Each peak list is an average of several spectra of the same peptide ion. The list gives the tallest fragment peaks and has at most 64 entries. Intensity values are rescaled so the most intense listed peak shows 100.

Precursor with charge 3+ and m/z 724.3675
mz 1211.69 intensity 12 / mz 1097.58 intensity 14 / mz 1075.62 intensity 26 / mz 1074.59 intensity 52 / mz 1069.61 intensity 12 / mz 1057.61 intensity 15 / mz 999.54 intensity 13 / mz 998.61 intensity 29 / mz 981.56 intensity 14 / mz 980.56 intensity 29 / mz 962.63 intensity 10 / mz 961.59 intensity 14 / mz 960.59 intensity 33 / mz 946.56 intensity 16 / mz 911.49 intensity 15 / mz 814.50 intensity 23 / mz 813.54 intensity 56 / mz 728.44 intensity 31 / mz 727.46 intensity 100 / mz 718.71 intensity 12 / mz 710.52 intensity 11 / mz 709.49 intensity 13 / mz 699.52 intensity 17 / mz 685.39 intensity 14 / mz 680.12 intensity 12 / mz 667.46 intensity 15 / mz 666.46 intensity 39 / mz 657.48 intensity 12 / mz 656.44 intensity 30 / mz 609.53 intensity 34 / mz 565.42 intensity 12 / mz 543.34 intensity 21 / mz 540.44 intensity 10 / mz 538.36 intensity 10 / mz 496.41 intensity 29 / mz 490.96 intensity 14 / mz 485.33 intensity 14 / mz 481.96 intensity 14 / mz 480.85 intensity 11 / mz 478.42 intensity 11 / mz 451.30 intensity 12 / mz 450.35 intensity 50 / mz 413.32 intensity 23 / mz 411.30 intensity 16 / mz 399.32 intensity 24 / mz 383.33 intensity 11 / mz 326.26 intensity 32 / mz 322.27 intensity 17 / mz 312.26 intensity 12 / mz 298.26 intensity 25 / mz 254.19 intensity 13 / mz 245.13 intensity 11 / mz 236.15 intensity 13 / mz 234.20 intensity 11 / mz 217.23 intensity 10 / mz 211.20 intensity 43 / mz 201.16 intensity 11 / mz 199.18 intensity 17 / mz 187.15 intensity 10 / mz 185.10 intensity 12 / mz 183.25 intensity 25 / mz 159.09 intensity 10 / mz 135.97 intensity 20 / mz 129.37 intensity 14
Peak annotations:
* 450.35 = y3
* 565.42 = y4
* 666.46 = y5
* 813.54 = y6
* 960.59 = y7
* 480.85 = y7^2+
* 1074.59 = y8
* 543.34 = b4
* 656.44 = b5
* 727.46 = b6
* 911.49 = b8
* 998.61 = b9
* 1097.58 = b10
* 1211.69 = b11
* 680.12 = b12^2+
* 1057.61 = y8-NH3
* 709.49 = b6-H2O
* 980.56 = b9-H2O
* 490.96 = b9-H2O^2+
* 540.44 = b10-H2O^2+
* 718.71 = parent-H2O^3+
* 451.30 = y3 iso1
* 657.48 = b5 iso1
* 667.46 = y5 iso1
* 728.44 = b6 iso1
* 814.50 = y6 iso1
* 961.59 = y7 iso1
* 981.56 = b9-H2O iso1
* 999.54 = b9 iso1
* 1075.62 = y8 iso1
Putative peptide: QREEIAPSSVNFFTDFRK
Chance of being right: 99%
Also possible: none
Elemental formula: C97H147N27O30 | Monoisotopic mass: 2170.0807 Da | Explained intensity: 56% | Bond coverage: 11 of 17 | Order not fixed by the main ion series: Q1-E4, P7-S8, F16-K18

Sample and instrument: Sample species: Zea mays. The method of fragmentation was HCD. MS2 resolution: low (0.5 m/z tolerance).